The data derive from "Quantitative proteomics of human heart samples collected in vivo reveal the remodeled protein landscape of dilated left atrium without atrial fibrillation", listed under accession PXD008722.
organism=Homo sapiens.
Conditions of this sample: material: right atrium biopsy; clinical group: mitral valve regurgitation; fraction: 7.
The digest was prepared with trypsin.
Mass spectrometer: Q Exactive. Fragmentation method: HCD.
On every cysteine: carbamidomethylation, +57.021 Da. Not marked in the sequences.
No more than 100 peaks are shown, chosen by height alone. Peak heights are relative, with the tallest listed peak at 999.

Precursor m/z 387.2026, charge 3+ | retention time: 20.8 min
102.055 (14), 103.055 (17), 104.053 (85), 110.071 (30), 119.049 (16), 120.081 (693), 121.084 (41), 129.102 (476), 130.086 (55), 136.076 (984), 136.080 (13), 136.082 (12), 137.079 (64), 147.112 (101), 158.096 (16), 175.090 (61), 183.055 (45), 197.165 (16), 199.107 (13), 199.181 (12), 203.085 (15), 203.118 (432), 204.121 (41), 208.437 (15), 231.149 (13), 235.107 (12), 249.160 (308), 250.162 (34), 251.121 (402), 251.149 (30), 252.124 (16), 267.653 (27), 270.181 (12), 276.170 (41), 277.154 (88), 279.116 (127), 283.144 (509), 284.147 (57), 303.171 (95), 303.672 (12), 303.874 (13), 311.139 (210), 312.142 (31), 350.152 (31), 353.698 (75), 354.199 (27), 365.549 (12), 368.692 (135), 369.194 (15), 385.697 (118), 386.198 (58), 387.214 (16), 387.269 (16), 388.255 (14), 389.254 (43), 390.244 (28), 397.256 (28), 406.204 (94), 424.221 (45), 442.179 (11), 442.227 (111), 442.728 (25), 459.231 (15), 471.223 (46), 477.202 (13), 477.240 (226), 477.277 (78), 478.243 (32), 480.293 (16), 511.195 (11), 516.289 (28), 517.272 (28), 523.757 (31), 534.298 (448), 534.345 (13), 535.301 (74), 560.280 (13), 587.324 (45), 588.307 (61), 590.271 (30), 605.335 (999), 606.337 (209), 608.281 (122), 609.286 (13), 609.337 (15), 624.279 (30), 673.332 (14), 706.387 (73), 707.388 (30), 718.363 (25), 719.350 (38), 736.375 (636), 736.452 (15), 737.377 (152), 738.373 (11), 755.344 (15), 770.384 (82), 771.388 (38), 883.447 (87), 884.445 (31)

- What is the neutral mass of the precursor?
  1158.586 Da. Working: subtract the proton mass 1.00728 from the m/z, then multiply by 3.

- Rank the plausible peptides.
  IYFMAGSSRK
Confidence: very high
Also possible: none

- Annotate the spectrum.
  y6 (605.335), imm Y (136.076), imm F (120.081), y7 (736.375), internal YF-CO (283.144), y1-H2O (129.102), y5 (534.298), internal FM-CO (251.121), a2 (249.160), internal YF (311.139), y6 M+1 (606.337), y7 M+1 (737.377), y7++ (368.692), internal FM (279.116), y8++ (442.227), y1 (147.112), y6++ (303.171), b2 (277.154), y8 (883.447), imm M (104.053), y4 (477.277), y5 M+1 (535.301), imm Y M+1 (137.079), y6-NH3 (588.307), internal MA-CO (175.090), internal YF-CO M+1 (284.147), y1-NH3 (130.086), b3 (424.221), y6-H2O (587.324), imm F M+1 (121.084), y7-NH3 (719.350), a2 M+1 (250.162), y9++ (523.757), y8 M+1 (884.445), internal YF M+1 (312.142), internal FMA (350.152), y3 (390.244), y5-NH3 (517.272), y5-H2O (516.289), y5++ (267.653), y7-H2O (718.363), y8++ M+1 (442.728), internal FM-CO M+1 (252.124), internal MA (203.085), y7++ M+1 (369.194), y6++ M+1 (303.672), internal YFM (442.179)